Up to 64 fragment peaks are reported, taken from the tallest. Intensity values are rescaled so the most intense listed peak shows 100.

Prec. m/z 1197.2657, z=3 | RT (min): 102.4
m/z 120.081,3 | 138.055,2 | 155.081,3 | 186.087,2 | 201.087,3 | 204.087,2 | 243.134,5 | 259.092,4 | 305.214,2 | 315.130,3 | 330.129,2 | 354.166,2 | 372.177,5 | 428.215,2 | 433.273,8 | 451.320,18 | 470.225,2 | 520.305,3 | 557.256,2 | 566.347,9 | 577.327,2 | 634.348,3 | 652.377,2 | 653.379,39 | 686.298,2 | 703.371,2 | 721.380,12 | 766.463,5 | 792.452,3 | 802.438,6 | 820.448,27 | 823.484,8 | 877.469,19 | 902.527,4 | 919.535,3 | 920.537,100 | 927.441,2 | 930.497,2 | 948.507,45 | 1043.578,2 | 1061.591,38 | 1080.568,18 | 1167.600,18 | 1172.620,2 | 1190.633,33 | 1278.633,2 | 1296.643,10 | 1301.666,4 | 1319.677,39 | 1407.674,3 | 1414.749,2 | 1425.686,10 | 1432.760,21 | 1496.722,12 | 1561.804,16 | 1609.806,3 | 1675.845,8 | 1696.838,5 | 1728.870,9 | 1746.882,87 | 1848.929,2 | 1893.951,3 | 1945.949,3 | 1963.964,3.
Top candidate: [+304.2071]-QSGGSVGALEELENAFSLAEESC[+57.0215]PGISDK[+304.2071]
Certainty: 99%
Competing matches: -
PTMs: a TMTpro tag on the N-terminus, carbamidomethylation on C23 and a TMTpro tag on K29; Chemical formula: C140[13C]14H247N35[15N]4O56S; Calculated mass: 3588.7751 Da; Protein match: non-specific serine/threonine protein kinase (Stk25, A0A8I5ZQ80); Observed mass: 3588.775 Da; Order taken from the database: none
Matched peaks:
- 120.081: F immonium
- 155.081: internal-PG
- 186.087: internal-NA
- 201.087: internal-AE
- 243.134: internal-LE
- 259.092: internal-EE
- 305.214: tag ion
- 315.130: internal-ENA
- 330.129: internal-AEE
- 354.166: internal-LEE-18
- 372.177: internal-LEE
- 428.215: internal-LENA
- 433.273: b1
- 451.320: y1
- 470.225: internal-PGISD
- 520.305: b2
- 566.347: y2
- 577.327: b3
- 634.348: b4
- 653.379: y3
- 703.371: b5-18
- 721.380: b5
- 766.463: y4
- 792.452: a6
- 802.438: b6-18
- 820.448: b6
- 823.484: y5
- 877.469: b7
- 902.527: y6-18
- 920.537: y6
- 930.497: b8-18
- 948.507: b8
- 1043.578: b9-18
- 1061.591: b9
- 1080.568: y7
- 1167.600: y8
- 1172.620: b10-18
- 1190.633: b10
- 1278.633: y9-18
- 1296.643: y9
- 1301.666: b11-18
- 1319.677: b11
- 1407.674: y10-18
- 1414.749: b12-18
- 1425.686: y10
- 1432.760: b12
- 1496.722: y11
- 1561.804: b13
- 1609.806: y12
- 1675.845: b14
- 1696.838: y13
- 1728.870: b15-18
- 1746.882: b15
- 1893.951: b16
- 1963.964: b17-17

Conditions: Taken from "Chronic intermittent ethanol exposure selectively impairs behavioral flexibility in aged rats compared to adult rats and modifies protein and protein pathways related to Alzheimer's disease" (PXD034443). Origin (species): Rattus norvegicus. Experimental condition: material: hippocampus; time: young adult (8 weeks old at start); tmt mix: ethanol gavage and water gavage rats; fraction: 17. Proteolysis: trypsin. Mass spectrometer used: Q Exactive HF.